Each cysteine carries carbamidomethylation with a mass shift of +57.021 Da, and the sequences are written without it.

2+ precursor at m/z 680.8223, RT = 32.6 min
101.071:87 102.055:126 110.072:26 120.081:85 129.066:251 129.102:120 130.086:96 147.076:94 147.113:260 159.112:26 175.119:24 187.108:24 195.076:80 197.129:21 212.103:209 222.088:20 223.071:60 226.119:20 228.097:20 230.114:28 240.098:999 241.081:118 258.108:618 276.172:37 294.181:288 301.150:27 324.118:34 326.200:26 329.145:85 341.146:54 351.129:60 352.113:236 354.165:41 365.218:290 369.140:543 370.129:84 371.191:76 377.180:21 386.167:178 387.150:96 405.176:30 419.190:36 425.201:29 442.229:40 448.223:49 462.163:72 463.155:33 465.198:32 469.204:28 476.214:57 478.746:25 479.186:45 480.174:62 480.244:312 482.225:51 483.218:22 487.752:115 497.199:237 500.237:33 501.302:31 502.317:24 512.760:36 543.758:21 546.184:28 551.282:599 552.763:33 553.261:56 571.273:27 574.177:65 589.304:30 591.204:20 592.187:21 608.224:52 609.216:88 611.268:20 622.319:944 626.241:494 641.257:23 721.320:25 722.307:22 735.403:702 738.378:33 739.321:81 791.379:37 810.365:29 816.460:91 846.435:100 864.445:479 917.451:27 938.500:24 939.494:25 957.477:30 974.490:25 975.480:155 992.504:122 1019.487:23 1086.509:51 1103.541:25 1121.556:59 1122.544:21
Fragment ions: Q immonium 101.071; E immonium 102.055; F immonium 120.081; y1-H2O 129.102; y1-NH3 130.086; y1 147.113; a2 212.103; b2-H2O 222.088; b2-NH3 223.071; internal QE-CO 230.114; b2 240.098; internal QE 258.108; y2-H2O 276.172; y2 294.181; internal AADA 329.145; a3 341.146; b3-H2O 351.129; b3-NH3 352.113; y3 365.218; b3 369.140; internal QEL 371.191; internal QEQ 386.167; internal EQE 387.150; internal ADAF 405.176; internal QELA 442.229; a4 469.204; b4-H2O 479.186; b4-NH3 480.174; y4 480.244; y9-H2O++ 487.752; b4 497.199; internal EQEL 500.237; y5 551.282; y10-NH3++ 552.763; b5-H2O 608.224; b5-NH3 609.216; y6 622.319; b5 626.241; b6-H2O 721.320; y7 735.403; b6 739.321; b7 810.365; y8-H2O 846.435; y8 864.445; y9-H2O 974.490; y9-NH3 975.480; y9 992.504; y10-H2O 1103.541; y10 1121.556
ID: [-17.0265]-QQEQELAADAFK
Confidence: high
Mods: cyclisation to pyroglutamate on the N-terminus; Elemental formula: C59H89N15O22; Monoisotopic mass: 1359.6307 Da; Error: -0.4 ppm; Explained intensity: 82%; Backbone bonds with an ion: 10 of 11; From protein: Glucosidase 2 subunit beta (PRKCSH, P14314); Location: 208-219; Order not shown by the fragments: Q1-Q2

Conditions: Origin (species): Homo sapiens. Sample details: run type: fraction series; strain: Hep3B; material: cells; health: hepatocellular carcinoma; method: Q Exactive, data-dependent LC-MS/MS; fraction: fraction 19. Dissociation method: HCD.